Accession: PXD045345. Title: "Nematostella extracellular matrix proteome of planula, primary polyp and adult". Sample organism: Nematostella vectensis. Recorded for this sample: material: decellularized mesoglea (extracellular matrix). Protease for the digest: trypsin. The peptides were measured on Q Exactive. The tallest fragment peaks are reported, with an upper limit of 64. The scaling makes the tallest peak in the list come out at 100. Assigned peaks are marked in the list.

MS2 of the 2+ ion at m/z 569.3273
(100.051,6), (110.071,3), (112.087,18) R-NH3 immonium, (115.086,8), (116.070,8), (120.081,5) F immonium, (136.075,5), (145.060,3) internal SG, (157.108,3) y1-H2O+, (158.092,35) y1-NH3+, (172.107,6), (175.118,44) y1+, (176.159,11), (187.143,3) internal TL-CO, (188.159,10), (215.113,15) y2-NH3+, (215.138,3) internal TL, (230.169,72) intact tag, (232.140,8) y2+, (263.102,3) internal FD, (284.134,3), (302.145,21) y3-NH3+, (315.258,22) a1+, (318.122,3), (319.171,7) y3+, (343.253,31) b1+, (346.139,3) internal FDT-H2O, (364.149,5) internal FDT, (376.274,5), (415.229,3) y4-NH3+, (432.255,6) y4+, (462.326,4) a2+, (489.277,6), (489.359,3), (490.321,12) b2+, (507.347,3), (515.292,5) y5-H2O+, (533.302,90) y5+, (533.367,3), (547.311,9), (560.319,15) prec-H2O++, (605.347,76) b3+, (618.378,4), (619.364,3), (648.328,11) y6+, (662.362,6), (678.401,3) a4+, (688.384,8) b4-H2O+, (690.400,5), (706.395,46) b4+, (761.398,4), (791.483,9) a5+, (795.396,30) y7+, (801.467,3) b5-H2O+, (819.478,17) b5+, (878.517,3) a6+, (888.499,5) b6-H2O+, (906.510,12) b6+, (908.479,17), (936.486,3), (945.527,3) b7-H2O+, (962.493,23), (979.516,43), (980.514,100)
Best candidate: [TMT6plex]-LFDTLSGR
Probability: 99%
Mods: a TMT 6/10/11-plex tag on the N-terminus; Elemental formula: C48[13C]4H85N12[15N]O15; Calculated monoisotopic mass: 1136.6393 Da; Intensity explained: 69%; Bond coverage: 7 of 7; Source protein: VWFA domain-containing protein (NEMVEDRAFT_v1g245710, A7SJN0); Residues: 391-398; Organism: Nematostella vectensis; Measured neutral mass: 1136.640 Da; Residues whose order the peaks leave open: none